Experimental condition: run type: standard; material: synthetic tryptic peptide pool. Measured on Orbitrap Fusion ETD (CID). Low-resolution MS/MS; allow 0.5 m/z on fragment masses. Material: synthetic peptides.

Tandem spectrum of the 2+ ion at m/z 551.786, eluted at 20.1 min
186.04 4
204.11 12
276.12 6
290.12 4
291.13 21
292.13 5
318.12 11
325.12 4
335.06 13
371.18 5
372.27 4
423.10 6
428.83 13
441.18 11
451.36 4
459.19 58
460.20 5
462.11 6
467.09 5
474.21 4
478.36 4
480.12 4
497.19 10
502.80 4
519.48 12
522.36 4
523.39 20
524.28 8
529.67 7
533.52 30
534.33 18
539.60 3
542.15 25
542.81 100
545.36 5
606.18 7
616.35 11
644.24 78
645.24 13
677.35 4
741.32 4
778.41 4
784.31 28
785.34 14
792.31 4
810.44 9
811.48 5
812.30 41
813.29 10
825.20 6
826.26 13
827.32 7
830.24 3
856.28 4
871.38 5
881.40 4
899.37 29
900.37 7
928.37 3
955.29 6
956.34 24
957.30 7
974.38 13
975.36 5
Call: (pyro)-QGRTAFPASGK - firm, 99%
Modified residues: cyclisation to pyroglutamate on the N-terminus | Molecular formula: C48H75N15O15 | Monoisotopic mass: 1101.5567 Da | Explained intensity: 63% | Bonds covered: 8 of 10 | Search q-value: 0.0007 | Observed mass: 1101.557 Da
Fragment matches: 204.11 y2; 291.13 y3; 459.19 y5; 606.18 y6; 677.35 y7; 778.41 y8; 325.12 b3; 497.19 b5; 644.24 b6; 741.32 b7; 812.30 b8; 899.37 b9; 956.34 b10; 186.04 y2-18; 441.18 y5-18; 974.38 y10-17; 480.12 b5-17; 881.40 b9-18; 784.31 a8; 871.38 a9; 928.37 a10; 542.81 prec-18(2+); 460.20 y5 13C; 645.24 b6 13C; 813.29 b8 13C; 900.37 b9 13C; 957.30 b10 13C; 975.36 y10-17 13C